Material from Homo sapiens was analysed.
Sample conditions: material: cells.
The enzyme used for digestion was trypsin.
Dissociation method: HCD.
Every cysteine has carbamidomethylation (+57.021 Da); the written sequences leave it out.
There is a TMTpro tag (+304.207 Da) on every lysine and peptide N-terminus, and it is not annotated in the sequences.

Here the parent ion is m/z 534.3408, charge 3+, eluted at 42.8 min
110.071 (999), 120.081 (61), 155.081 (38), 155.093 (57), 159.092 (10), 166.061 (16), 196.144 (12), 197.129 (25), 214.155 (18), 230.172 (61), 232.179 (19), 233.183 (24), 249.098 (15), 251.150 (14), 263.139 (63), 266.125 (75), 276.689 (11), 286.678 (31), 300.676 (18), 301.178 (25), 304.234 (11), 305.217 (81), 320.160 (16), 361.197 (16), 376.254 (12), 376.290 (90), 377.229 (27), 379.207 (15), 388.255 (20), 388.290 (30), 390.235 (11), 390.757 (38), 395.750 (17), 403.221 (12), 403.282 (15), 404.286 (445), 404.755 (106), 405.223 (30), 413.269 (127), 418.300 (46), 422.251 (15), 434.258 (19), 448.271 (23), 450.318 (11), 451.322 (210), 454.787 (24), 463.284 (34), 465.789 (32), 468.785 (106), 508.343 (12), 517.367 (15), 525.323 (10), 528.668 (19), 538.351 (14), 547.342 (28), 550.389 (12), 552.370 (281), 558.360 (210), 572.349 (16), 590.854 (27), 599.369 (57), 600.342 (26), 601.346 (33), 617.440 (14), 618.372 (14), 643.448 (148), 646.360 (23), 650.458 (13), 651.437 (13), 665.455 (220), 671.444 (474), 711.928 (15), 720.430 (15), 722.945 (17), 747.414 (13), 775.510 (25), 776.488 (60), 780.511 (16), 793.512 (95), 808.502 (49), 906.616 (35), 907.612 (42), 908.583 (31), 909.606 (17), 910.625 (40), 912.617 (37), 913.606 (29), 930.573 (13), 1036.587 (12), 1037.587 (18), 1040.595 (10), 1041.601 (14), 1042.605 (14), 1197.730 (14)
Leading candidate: VPGLHQLTK [0.99]
Modifications: only the fixed ones; Precursor mass error: +3.0 ppm; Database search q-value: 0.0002; Protein's organism: Homo sapiens; Precursor neutral mass: 1600.001 Da
Fragment assignments: 451.322 y1, 552.370 y2, 276.689 y2²⁺, 665.455 y3, 793.512 y4, 930.573 y5, 465.789 y5²⁺, 1197.730 y8, 599.369 y8²⁺, 404.286 b1, 558.360 b3, 671.444 b4, 808.502 b5, 404.755 b5²⁺, 468.785 b6²⁺, 525.323 b7²⁺, 775.510 y4-H2O, 776.488 y4-NH3, 388.255 y4-H2O²⁺, 590.854 y8-NH3²⁺, 395.750 b5-H2O²⁺, 376.290 a1, 643.448 a4, 780.511 a5, 528.668 precursor-NH3³⁺, 155.081 internal PG, 251.150 internal LH, 266.125 internal HQ, 379.207 internal LHQ, 405.223 internal PGLH, 110.071 imm. H, 305.217 whole tag